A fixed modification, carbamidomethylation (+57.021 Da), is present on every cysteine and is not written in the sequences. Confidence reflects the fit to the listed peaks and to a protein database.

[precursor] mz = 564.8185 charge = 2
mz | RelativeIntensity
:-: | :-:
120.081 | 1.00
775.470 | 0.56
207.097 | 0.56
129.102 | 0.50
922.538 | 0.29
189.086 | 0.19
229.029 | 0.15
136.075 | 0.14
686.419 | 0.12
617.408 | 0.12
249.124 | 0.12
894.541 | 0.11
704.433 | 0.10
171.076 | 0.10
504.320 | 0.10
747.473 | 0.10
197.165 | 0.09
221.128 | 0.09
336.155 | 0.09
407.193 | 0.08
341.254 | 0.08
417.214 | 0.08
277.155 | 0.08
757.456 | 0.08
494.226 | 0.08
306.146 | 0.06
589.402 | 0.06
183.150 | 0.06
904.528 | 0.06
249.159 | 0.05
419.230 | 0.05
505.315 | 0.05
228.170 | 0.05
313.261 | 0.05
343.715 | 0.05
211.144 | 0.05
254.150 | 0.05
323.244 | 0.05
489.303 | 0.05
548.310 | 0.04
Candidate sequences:
1) KVLYLSAFTS	99%
PTMs: none
Calculated monoisotopic mass: 1127.6227 Da
Precursor error: -0.2 ppm
Intensity explained: 81%
Observed mass: 1127.622 Da
Residues the ladder does not order: K1-V2, T9-S10
Labelled peaks: 120.081 (imm F) | 136.075 (imm Y) | 189.086 (y2-H2O) | 207.097 (y2) | 211.144 (b2-NH3) | 221.128 (int(FT-CO)) | 228.170 (b2) | 249.124 (int(FT)) | 249.159 (int(LY-CO)) | 277.155 (int(LY)) | 306.146 (int(SAF)) | 313.261 (a3) | 323.244 (b3-H2O) | 336.155 (y3-H2O) | 341.254 (b3) | 343.715 (b6-H2O²⁺) | 407.193 (y4-H2O) | 419.230 (int(LSAF)) | 489.303 (int(VLYL)) | 494.226 (y5-H2O) | 504.320 (b4) | 589.402 (a5) | 617.408 (b5) | 686.419 (b6-H2O) | 704.433 (b6) | 747.473 (a7) | 757.456 (b7-H2O) | 775.470 (b7) | 894.541 (a8) | 904.528 (b8-H2O) | 922.538 (b8)

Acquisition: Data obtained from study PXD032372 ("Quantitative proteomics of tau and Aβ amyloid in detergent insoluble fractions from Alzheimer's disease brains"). Sample species: Homo sapiens. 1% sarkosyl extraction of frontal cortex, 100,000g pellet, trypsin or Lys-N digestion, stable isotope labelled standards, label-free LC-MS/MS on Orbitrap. Protein cleavage by Lys-N. Peptides were fragmented with HCD and the spectra were recorded on Orbitrap Eclipse.